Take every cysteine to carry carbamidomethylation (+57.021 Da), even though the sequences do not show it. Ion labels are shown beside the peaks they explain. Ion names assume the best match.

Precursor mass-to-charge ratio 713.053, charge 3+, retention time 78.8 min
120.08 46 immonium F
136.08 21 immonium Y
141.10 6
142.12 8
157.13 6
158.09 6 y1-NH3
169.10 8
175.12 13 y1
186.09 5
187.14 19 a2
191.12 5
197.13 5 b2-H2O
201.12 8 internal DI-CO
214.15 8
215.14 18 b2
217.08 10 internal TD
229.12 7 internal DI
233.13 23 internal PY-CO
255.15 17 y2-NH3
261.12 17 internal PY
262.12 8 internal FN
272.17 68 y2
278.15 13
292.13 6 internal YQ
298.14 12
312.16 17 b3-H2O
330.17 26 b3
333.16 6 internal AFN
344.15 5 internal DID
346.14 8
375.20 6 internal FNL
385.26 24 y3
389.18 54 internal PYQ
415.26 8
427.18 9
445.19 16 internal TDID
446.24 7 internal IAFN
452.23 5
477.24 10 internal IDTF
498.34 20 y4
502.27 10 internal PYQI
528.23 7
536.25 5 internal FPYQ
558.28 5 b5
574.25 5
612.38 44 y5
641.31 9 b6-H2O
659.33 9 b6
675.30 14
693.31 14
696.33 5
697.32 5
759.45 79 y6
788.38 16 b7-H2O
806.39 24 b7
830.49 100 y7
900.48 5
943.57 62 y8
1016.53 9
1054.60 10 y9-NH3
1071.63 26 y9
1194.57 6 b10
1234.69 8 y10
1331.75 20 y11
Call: ITDIDTFPYQIAFNLIPR
Confidence: very high
Alternatives: none in contention
Explained intensity: 85%; Measured neutral mass: 2136.137 Da; Residues whose order the peaks leave open: I1-T2, I4-D5

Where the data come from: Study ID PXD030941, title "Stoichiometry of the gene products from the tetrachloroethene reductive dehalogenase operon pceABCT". Organism: Dehalobacter restrictus. Proteins were subjected to digestion with trypsin. The instrument was Orbitrap Exploris 480, and the fragmentation method was HCD.